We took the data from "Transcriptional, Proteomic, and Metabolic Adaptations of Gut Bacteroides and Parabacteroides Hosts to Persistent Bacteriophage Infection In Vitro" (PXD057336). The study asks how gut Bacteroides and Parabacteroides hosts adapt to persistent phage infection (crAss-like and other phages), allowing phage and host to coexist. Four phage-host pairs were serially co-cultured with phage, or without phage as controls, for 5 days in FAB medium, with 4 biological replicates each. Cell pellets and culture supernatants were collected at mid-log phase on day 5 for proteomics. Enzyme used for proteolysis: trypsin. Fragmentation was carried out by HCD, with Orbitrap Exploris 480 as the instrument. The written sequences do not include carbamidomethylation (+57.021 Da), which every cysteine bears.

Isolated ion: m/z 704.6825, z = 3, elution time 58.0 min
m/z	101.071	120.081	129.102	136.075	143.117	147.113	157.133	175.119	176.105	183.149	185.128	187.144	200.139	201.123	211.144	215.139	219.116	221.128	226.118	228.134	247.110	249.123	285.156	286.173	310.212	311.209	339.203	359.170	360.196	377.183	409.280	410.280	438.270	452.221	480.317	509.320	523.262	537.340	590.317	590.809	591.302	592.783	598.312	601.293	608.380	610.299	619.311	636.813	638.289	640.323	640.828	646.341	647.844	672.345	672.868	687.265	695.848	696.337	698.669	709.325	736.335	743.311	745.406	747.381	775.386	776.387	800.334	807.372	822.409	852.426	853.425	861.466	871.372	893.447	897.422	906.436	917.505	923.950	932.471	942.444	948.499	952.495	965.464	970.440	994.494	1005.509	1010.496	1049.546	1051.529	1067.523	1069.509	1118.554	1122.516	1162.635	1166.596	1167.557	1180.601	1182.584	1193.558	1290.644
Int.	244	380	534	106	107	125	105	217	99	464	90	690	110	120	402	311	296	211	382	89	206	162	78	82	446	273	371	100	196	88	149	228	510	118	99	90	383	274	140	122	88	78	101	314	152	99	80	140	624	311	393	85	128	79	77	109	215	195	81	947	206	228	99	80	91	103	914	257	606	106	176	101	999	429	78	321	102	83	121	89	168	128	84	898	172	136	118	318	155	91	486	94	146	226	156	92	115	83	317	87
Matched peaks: 175.119 y1 +R; 452.221 y3 +YN; 523.262 y4 +A; 638.289 y5 +D; 709.325 y6 +A; 822.409 y7 +L; 893.447 y8 +A; 994.494 y9 +T; 747.381 y14^2; 932.471 y17^2 +QLE; 249.123 b2 +FT; 377.183 b3 +Q; 619.311 b5 +LE; 1118.554 b10; 610.299 b11^2 +T; 1290.644 b12 +A; 923.950 y17-17^2; 359.170 b3-18; 601.293 b5-18; 636.813 b12-18^2; 221.128 a2; 698.669 precursor-18^3; 286.173 int TAL; 101.071 imm Q; 120.081 imm F; 136.075 imm Y
Likeliest peptide: FTQLEKGENATALADAYNR
Reliability: almost certain, 99%
Competing matches: -
Modifications: none
Chemical formula: C91H142N26O32
Error: -1.3 ppm
Share of listed intensity explained: 27%
Bond coverage: 11 of 18
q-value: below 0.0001
Measured neutral mass: 2111.026 Da
Looks chimeric with: GAPIVVAGGYGM(+15.99)GSR [z=2] - 226.118 b3; 339.203 b4; 438.270 b5; 537.340 b6; 608.380 b7; 743.311 y7; 800.334 y8; 871.372 y9; 970.440 y10; 1069.509 y11